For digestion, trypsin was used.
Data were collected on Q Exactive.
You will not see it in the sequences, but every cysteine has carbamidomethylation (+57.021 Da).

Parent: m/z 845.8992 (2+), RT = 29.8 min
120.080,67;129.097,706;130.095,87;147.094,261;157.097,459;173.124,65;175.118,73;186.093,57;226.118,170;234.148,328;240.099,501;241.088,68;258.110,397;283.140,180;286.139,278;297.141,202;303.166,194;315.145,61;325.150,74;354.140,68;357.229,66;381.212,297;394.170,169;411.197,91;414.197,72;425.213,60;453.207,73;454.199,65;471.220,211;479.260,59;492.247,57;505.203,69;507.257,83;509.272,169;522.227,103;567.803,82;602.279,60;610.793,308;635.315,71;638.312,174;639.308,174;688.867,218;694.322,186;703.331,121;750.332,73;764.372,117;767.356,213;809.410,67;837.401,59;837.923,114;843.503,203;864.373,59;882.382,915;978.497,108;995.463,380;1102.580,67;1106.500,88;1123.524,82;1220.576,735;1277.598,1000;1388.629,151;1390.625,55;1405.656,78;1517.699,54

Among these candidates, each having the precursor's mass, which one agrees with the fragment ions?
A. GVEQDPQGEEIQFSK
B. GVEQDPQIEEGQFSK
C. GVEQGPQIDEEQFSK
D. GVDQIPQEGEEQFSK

C - GVEQGPQIDEEQFSK.

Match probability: 99%
Fragment ions: {"imm. F": 120.080, "b2": 157.097, "int(PQ)": 226.118, "y2": 234.148, "int(QGP)": 283.140, "b3": 286.139, "y3": 381.212, "int(QGPQ)": 411.197, "b4": 414.197, "b5-H2O": 453.207, "b5": 471.220, "y4-NH3": 492.247, "y4": 509.272, "y10-NH3++": 602.279, "y10++": 610.793, "y5": 638.312, "y11++": 639.308, "y12-H2O++": 694.322, "y12++": 703.331, "y6-NH3": 750.332, "y6": 767.356, "b8": 809.410, "y7-H2O": 864.373, "y7": 882.382, "y8": 995.463, "y9-NH3": 1106.500, "y9": 1123.524, "y10": 1220.576, "y11": 1277.598, "y12-NH3": 1388.629, "y12": 1405.656}